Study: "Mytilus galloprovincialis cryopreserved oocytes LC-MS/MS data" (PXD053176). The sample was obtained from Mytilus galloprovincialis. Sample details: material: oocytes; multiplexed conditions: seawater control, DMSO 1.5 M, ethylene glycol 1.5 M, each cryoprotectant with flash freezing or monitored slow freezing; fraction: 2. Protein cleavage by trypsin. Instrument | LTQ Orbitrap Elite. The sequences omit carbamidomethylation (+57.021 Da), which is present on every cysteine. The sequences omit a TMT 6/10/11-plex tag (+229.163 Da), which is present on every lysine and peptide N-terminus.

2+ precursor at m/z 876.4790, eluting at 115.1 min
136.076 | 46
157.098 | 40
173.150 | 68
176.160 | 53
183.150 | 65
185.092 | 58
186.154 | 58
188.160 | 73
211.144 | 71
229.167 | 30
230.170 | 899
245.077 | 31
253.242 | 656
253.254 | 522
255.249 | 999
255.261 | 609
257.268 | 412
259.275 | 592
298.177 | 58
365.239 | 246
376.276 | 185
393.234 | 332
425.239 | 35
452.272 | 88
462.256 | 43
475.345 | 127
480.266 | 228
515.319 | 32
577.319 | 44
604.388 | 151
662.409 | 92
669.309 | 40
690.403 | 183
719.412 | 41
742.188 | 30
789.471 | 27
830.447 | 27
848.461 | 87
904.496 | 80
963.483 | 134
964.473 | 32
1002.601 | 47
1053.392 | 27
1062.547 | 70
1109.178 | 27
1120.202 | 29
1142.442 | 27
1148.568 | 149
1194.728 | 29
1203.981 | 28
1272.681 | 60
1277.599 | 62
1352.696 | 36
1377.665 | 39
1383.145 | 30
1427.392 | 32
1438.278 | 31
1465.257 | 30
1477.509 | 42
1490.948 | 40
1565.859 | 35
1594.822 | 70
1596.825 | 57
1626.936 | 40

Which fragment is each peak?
{"230.170": "tag ion", "393.234": "b(1)", "365.239": "a(1)", "480.266": "b(2)", "376.276": "y(1)", "690.403": "b(4)", "604.388": "y(3)", "1148.568": "b(8)", "963.483": "y(6)", "475.345": "y(2)", "662.409": "a(4)", "452.272": "a(2)", "848.461": "y(5)", "904.496": "b(6)", "1062.547": "y(7)", "1277.599": "b(9)", "1272.681": "y(9)", "298.177": "internal SPL", "136.076": "imm. Y", "577.319": "b(3)", "462.256": "b(2)-18", "719.412": "y(4)", "669.309": "internal PLVDED", "425.239": "internal PLVD", "789.471": "b(5)", "830.447": "y(5)-18"}

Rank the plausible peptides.
YSPLVDEDEVK - firm

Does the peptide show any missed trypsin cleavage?
None were missed.

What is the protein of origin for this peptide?
glutamate dehydrogenase [NAD(P)(+)] (MGAL_10B037537, A0A8B6DR79), residues 136 to 146.

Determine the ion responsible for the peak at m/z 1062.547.
The peak at m/z 1062.547 is assigned to y(7), which represents the last 7 residues (VDEDEVK), charge 1+.

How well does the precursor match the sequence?
m/z calculated: 876.4770. Resulting error: +2.3 ppm.